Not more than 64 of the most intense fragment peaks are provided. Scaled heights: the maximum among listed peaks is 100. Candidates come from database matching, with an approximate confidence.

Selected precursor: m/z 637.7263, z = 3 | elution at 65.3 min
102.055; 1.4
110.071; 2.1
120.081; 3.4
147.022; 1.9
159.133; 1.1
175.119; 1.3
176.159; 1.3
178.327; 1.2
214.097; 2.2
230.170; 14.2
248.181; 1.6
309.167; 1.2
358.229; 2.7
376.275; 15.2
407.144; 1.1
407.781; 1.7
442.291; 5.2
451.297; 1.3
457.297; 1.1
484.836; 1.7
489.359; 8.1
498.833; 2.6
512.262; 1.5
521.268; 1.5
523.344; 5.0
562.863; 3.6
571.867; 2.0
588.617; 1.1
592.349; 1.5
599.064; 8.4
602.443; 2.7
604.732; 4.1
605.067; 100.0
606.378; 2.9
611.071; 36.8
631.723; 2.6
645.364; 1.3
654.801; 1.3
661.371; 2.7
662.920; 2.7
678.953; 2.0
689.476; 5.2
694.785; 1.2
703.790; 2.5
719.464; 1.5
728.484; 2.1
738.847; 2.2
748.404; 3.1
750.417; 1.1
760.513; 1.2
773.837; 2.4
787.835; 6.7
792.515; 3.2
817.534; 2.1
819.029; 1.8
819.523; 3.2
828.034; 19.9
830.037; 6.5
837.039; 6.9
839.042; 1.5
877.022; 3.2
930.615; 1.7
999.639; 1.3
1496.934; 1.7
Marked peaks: 605.067 [precursor-H3PO4^3], 376.275 [y(1)], 230.170 [whole tag], 489.359 [y(2)], 689.476 [y(4)], 442.291 [b(4)-H3PO4^2], 562.863 [b(6)-H3PO4^2], 606.378 [b(7)-H3PO4^2], 602.443 [y(3)], 358.229 [b(1)], 662.920 [b(8)-H3PO4^2], 631.723 [precursor-H2O^3], 498.833 [b(5)-H3PO4^2], 817.534 [y(5)], 728.484 [y(9)-H3PO4^2], 678.953 [y(8)-H3PO4^2], 407.781 [b(3)^2], 930.615 [y(6)], 719.464 [b(9)-H3PO4^2], 999.639 [y(7)-H3PO4], 457.297 [b(2)]
ID: [+229.1629]-QVK[+229.1629]S[+79.9663]LQSLLK[+229.1629]
Confidence: 0.99
Modifications: a TMT 6/10/11-plex tag on the N-terminus, a TMT 6/10/11-plex tag on K3, phosphorylation on S4 and a TMT 6/10/11-plex tag on K10
Chemical formula: C75[13C]12H155N17[15N]3O24P
Monoisotopic mass: 1910.1574 Da
Precursor error: -0.2 ppm
Bond coverage: 9 of 9
Protein's organism: Mus musculus
Neutral mass: 1910.157 Da

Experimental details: The sample was obtained from Mus musculus. Sample conditions: strain: C57BL/6J; material: quadriceps muscle; extract: TiO2 phosphopeptide enrichment (acetyl-lysine flow-through); sex: female; mixed groups: young, aged, aged + Corylin, pooled reference. enzyme=trypsin. Measurements were performed with Orbitrap Fusion Lumos as the instrument.